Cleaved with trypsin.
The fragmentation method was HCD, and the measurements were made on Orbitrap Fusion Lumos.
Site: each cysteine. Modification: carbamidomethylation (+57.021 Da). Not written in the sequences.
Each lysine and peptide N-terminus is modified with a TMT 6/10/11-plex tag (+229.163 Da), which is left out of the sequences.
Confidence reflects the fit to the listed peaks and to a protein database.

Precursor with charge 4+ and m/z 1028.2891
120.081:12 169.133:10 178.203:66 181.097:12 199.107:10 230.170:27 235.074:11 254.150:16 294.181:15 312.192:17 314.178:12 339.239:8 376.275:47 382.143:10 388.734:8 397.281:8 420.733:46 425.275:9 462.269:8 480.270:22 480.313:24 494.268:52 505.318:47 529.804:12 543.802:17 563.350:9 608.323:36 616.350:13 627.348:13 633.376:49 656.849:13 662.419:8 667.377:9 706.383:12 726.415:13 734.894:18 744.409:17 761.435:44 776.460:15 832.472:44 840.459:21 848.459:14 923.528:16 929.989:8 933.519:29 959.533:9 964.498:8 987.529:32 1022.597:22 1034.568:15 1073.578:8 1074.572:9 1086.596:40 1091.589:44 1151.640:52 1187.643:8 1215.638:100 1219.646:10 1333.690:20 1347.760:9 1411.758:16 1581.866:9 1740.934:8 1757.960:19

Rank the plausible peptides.
LHM(ox)VNFVEPVGLNYSM(ox)FIPTLLNQGTTAQQEK (very high, 99%)

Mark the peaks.
b8 1215.64
b6(2+) 494.27
b8-CH4SO 1151.64
y3 633.38
y1 376.28
y2 505.32
b5(2+) 420.73
y5 832.47
y4 761.44
y8 1091.59
b7 1086.60
b8(2+) 608.32
b6 987.53
y6 933.52
whole tag 230.17
b2 480.31
b7-CH4SO 1022.60
b5 840.46
y10 1333.69
y14 1757.96
b11(2+) 734.89
internal-IPT 312.19
b7(2+) 543.80
y4-NH3 744.41
b6-CH4SO 923.53
internal-PVG 254.15
b10 1411.76
b5-CH4SO 776.46
internal-IPT-H2O 294.18
y7 1034.57
b13(2+) 848.46
b3 627.35
b4 726.42
y3-NH3 616.35
b9(2+) 656.85
b3(2+) 314.18
imm. F 120.08
internal-PT-H2O 181.10
b10(2+) 706.38
internal-SM(ox) 235.07
internal-SM(ox)F 382.14
internal-PT 199.11
y9 1219.65
b12 1581.87
internal-IPTL 425.28
b10-CH4SO 1347.76
a6 959.53
b3-CH4SO 563.35
internal-PTLLNQ 667.38
y8-H2O+i 1074.57
y14-NH3 1740.93
b4-CH4SO 662.42
b14(2+) 929.99
a8 1187.64
b15-H2O(2+) 964.50
y8-H2O 1073.58

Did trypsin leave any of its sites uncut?
Missed cleavages: none.

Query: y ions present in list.
y1, y2, y3, y4, y5, y6, y7, y8, y9, y10 and y14.

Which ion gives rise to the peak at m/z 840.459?
The peak at m/z 840.459 comes from b5, that is, the first 5 residues (LHMVN), charge 1+.

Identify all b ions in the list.
b2, b3, b4, b5, b6, b7, b8, b9, b10, b11, b12, b13 and b14.